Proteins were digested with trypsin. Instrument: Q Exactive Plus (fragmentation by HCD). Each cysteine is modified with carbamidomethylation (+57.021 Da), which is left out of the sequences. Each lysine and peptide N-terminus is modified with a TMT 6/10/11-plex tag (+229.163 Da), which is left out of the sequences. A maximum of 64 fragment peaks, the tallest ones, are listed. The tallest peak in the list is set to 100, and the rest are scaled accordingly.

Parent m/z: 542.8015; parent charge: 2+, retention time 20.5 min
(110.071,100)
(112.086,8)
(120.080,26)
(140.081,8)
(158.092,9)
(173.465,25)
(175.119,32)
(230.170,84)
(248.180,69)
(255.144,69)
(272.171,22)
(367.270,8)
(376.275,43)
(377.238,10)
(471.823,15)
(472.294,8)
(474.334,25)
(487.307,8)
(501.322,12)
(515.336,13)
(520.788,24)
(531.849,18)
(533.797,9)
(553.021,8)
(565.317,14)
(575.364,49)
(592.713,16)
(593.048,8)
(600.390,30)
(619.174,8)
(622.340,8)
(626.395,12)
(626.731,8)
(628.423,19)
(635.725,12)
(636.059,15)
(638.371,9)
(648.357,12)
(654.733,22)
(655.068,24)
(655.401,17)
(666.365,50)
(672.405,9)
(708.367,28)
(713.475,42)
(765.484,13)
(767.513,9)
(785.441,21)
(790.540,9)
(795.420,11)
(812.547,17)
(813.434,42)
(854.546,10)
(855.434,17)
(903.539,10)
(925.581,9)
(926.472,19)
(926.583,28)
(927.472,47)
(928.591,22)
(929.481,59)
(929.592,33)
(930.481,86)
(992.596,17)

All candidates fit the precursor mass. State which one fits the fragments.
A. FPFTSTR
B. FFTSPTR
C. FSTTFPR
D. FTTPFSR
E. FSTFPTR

Answer: C
How many b and y ions does each candidate match? 3 for A, 3 for B, 7 for C, 3 for D and 4 for E.

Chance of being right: 0.99
Annotation: 112.086 imm. R-17 | 120.080 imm. F | 158.092 y1-17 | 175.119 y1 | 230.170 whole tag | 255.144 y2-17 | 272.171 y2 | 377.238 b1 | 533.797 prec-18(2+) | 565.317 b3 | 638.371 a4 | 648.357 b4-18 | 666.365 b4 | 708.367 y6 | 785.441 a5 | 795.420 b5-18 | 813.434 b5
Apparently also in the isolation window: SAIVLVPR/2 at m/z 542.36, with 501.322 b3 | 600.390 b4 | 713.475 b5 | 767.513 y7 | 812.547 b6